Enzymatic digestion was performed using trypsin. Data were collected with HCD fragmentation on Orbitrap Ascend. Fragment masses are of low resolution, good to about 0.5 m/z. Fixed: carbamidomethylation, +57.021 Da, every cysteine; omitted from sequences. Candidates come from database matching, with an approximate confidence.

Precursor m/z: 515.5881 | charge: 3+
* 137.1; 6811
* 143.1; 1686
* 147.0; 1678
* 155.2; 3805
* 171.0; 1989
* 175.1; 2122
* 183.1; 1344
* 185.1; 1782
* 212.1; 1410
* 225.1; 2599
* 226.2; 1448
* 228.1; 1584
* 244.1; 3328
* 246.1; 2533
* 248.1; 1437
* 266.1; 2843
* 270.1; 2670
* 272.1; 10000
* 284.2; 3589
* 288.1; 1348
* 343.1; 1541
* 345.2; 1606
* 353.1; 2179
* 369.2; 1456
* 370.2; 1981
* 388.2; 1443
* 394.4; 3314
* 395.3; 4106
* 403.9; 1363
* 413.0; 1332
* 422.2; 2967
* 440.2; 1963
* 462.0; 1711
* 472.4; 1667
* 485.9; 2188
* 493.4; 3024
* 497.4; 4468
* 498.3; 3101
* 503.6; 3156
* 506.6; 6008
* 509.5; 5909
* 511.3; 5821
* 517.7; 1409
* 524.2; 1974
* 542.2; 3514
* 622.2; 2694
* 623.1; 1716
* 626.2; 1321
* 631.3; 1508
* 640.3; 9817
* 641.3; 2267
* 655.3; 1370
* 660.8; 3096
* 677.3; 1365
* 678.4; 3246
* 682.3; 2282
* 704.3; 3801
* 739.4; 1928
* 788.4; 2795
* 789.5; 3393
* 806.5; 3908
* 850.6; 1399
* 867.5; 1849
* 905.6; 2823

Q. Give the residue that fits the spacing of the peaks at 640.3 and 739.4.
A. The spacing of 99.1 matches valine (V), whose residue mass is 99.1.

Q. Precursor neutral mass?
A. First m/z − 1.00728, then × 3: 1543.742 Da.

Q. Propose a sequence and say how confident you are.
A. HSGASAEVQK(+8.01)EEEK(+8.01) (confidence 99%)

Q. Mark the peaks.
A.
155.2,y1
284.2,y2
542.2,y4
678.4,y5
806.5,y6
403.9,y6 2+
905.6,y7
660.8,y12 2+
704.3,y13 2+
225.1,b2
440.2,b5
511.3,b6
640.3,b7
739.4,b8
370.2,b8 2+
867.5,b9
631.3,b12 2+
137.1,y1-H2O
266.1,y2-H2O
524.2,y4-H2O
422.2,b5-H2O or y11 3+
641.3,b7 iso1